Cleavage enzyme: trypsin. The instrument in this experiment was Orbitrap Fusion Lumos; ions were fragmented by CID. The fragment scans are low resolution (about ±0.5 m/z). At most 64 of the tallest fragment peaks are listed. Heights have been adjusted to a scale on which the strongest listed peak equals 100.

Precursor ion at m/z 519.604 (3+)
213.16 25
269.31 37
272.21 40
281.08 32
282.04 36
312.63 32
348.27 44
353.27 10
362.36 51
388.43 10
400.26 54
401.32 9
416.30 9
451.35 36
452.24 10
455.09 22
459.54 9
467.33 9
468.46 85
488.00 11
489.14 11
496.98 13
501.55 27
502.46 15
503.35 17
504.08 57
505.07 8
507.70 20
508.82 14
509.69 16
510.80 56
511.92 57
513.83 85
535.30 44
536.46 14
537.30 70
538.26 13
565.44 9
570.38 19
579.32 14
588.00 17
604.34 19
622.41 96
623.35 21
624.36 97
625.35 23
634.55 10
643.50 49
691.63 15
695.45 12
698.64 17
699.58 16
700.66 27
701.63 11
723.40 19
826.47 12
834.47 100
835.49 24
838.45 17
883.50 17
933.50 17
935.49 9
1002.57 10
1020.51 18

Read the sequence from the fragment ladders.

For precursor m/z 519.604 and charge 3+: neutral mass 1555.790 Da.

In the y series, reading runs from the C-terminus and begins at water plus a proton (19.018):
y2 272.21: +253.19 = maybe P + R; order not shown
y3 400.26: +128.05 = Q
y4 537.30: +137.04 = H
y5 624.36: +87.06 = S
y6 723.40: +99.04 = V
y7 838.45: +115.05 = D
y8 935.49: +97.04 = P
Subtracting the last y ion from MH+: 621.31 = maybe M + W, after taking off the terminal +304.21; order not shown

b series, N-terminal end first, starting from the mass of a proton (1.007):
b2 535.30: +534.29 = maybe D + D, or E + T, or M + V, after taking off the terminal +304.21; order not shown
b3 622.41: +87.11 = S
b5 834.47: +212.06 = maybe D + P, or L/I + V; order not shown
b6 933.50: +99.03 = V
b7 1020.51: +87.01 = S

So far the sequence reads {534.29}SPDVSHQ{253.19}, with masses in place of the unread parts.

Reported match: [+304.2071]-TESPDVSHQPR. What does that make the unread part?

[+304.2071]-TE accounts for the 534.29 gap (calc. 534.297).
PR accounts for the 253.19 gap (calc. 253.154).
The peptide's calculated mass is 1555.792 Da.

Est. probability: 0.99
Fragment matches:
y4++	269.31
y2+	272.21
y5++ or y8+++	312.63
y6++	362.36
y3+	400.26
y3+ iso1	401.32
b6++	467.33
y8++	468.46
b7++	510.80
y9++	511.92
precursor-H2O+++	513.83
b2+	535.30
b2+ iso1	536.46
y4+	537.30
y4+ iso1	538.26
b8-H2O++	570.38
b8++	579.32
b3-H2O+	604.34
b3+	622.41
b3+ iso1	623.35
y5+	624.36
y5+ iso1	625.35
b9++	643.50
y6+	723.40
b5+	834.47
b5+ iso1	835.49
y7+	838.45
b6+	933.50
y8+	935.49
b7-H2O+	1002.57
b7+	1020.51